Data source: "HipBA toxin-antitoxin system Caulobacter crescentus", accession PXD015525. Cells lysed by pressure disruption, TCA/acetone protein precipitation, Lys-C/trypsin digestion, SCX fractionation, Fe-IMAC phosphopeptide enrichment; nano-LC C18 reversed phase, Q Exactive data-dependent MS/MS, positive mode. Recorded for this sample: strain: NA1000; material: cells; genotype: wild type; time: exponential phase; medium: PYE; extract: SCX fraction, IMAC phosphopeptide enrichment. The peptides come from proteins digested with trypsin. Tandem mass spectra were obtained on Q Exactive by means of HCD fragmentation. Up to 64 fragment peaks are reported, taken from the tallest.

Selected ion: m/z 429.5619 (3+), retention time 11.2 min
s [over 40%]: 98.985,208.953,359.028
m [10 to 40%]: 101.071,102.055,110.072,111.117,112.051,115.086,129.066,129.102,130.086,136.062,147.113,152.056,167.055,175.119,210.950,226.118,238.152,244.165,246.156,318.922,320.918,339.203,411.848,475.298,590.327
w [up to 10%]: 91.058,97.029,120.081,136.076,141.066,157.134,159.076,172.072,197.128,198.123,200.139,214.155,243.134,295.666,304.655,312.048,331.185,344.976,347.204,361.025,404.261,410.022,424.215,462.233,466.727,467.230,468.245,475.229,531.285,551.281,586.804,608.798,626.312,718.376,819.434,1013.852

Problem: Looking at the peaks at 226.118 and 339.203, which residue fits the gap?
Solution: The match is leucine or isoleucine (L/I): gap 113.085, residue mass 113.084.

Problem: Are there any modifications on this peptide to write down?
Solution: None to report.

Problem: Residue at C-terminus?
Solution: Lysine, written K.

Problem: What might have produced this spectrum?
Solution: PQIETGADATRK
Confidence: secure
Competing matches: nothing close

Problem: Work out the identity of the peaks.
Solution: 101.071: imm. Q, 102.055: imm. E, 129.102: y1-H2O, 130.086: y1-NH3, 147.113: y1, 198.123: a2, 226.118: b2, 238.152: y4(2+), 295.666: y5(2+), 331.185: y6(2+), 339.203: b3, 404.261: y3, 468.245: b4, 475.298: y4, 531.285: y10(2+), 551.281: b5-H2O, 586.804: y11-NH3(2+), 590.327: y5, 626.312: b6, 718.376: y7, 819.434: y8